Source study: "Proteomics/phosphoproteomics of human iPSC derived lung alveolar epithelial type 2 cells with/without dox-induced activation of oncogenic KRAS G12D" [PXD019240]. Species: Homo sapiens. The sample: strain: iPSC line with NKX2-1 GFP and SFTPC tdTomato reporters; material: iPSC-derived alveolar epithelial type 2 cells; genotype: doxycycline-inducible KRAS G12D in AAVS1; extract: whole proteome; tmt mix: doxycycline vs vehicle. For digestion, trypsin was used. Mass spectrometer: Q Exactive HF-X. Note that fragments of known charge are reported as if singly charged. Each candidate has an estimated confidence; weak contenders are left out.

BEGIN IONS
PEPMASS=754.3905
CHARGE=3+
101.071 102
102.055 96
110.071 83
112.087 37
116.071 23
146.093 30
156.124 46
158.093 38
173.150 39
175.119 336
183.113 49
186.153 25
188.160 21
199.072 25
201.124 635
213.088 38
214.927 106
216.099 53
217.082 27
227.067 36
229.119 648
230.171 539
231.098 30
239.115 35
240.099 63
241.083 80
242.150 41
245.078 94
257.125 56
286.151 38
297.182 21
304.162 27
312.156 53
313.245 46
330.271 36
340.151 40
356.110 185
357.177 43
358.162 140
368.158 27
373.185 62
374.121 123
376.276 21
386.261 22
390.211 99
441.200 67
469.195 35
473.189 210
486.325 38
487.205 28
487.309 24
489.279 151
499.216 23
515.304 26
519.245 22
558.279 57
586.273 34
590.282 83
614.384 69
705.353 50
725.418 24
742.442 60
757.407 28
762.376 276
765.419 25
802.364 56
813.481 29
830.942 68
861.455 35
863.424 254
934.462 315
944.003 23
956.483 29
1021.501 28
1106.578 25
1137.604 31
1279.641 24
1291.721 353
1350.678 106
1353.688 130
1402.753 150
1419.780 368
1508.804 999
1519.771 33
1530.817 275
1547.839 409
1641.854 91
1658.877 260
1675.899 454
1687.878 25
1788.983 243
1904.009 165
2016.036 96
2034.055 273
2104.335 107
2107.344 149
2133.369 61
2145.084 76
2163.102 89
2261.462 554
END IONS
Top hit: VEEDIQQQK(+229.16)ATGSEVSQR
Reliability: high
Molecular formula: C90[13C]4H158N27[15N]O36 | Monoisotopic mass: 2260.1498 Da | Mass error: -0.1 ppm | Matched intensity: 65% | Bonds covered: 14 of 17 | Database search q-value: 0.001 | Protein match: Desmoplakin (DSP, P15924) | Protein positions: 1426-1443 | Organism: Homo sapiens | Neutral mass: 2260.150 Da | Order not fixed by the main ion series: V1-E2, S13-E14, S16-Q17
Assignments: 101.071 [Q immonium], 102.055 [E immonium], 112.087 [R-NH3 immonium], 158.093 [y_1-NH3], 175.119 [y_1], 199.072 [SE-H2O internal], 201.124 [a_2], 216.099 [SQ internal], 217.082 [SE internal], 227.067 [ED-H2O internal], 229.119 [b_2], 230.171 [cleaved tag], 242.150 [IQ internal], 245.078 [ED internal], 257.125 [QQ internal], 286.151 [y_2-NH3], 340.151 [b_3-H2O], 356.110 [EED-H2O internal], 357.177 [DIQ internal], 358.162 [b_3], 373.185 [y_3-NH3], 374.121 [EED internal], 390.211 [y_3], 473.189 [b_4], 486.325 [QK(+229.16) internal], 487.205 [EEDI internal], 489.279 [y_4], 558.279 [a_5], 586.273 [b_5], 614.384 [QQK(+229.16) internal], 705.353 [y_6], 742.442 [QQQK(+229.16) internal], 762.376 [y_7], 765.419 [y_12-H2O^2], 863.424 [y_8], 934.462 [y_9], 944.003 [y_15-NH3^2], 1291.721 [y_10], 1402.753 [y_11-NH3], 1419.780 [y_11], 1530.817 [y_12-NH3], 1547.839 [y_12], 1658.877 [y_13-NH3], 1675.899 [y_13], 1788.983 [y_14], 1904.009 [y_15], 2016.036 [y_16-NH3], 2145.084 [y_17-NH3]